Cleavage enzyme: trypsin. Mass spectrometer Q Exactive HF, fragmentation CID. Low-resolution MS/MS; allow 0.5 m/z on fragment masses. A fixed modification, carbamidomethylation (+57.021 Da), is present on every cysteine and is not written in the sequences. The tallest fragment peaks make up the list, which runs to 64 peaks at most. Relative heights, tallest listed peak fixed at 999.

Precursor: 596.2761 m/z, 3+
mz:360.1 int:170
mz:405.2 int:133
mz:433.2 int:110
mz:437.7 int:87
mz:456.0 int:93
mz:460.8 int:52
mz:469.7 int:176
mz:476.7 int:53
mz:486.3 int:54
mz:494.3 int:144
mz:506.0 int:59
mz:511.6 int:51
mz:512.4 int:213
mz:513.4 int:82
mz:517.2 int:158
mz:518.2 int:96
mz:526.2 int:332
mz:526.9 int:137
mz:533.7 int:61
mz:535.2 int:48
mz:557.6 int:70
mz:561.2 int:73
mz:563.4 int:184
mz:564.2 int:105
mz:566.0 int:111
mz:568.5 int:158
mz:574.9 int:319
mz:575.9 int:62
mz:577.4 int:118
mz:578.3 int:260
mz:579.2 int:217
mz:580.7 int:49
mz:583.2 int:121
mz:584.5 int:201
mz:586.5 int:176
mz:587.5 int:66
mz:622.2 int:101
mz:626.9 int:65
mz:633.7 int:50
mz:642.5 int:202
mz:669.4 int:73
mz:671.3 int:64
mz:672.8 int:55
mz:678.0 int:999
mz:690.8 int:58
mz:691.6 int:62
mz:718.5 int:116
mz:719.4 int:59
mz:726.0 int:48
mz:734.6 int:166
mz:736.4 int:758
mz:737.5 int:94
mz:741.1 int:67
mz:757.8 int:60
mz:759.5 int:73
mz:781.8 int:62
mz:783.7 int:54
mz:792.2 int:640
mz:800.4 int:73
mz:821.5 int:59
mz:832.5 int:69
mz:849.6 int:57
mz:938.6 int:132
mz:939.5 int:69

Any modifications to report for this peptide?
Yes. Modification entry: oxidation on M2.

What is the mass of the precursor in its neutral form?
1785.806 Da, obtained as 3 × (m/z − 1.00728).

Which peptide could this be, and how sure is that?
GM[+15.9949]DLADRYINSECVK
Estimated confidence: 0.99

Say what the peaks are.
678.0 y11²⁺
736.4 y6
792.2 y13²⁺
526.2 b9²⁺
642.5 y10²⁺
469.7 b8²⁺
734.6 y12²⁺
517.2 y4-H2O or b9-H2O²⁺
405.2 a4
938.6 b8
583.2 b10²⁺
577.4 y14³⁺
433.2 b4
622.2 y5
737.5 y6 M+1
939.5 b8 M+1
626.9 b11²⁺
486.3 b5-H2O
535.2 y4

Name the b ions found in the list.
b4, b8, b9, b10 and b11.

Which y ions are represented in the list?
y4, y5, y6, y10, y11, y12, y13 and y14.

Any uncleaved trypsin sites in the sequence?
Count: 1. Location: after R7.

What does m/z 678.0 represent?
Ion y11²⁺ is the peak at m/z 678.0: the last 11 residues (ADRYINSECVK), charge 2+.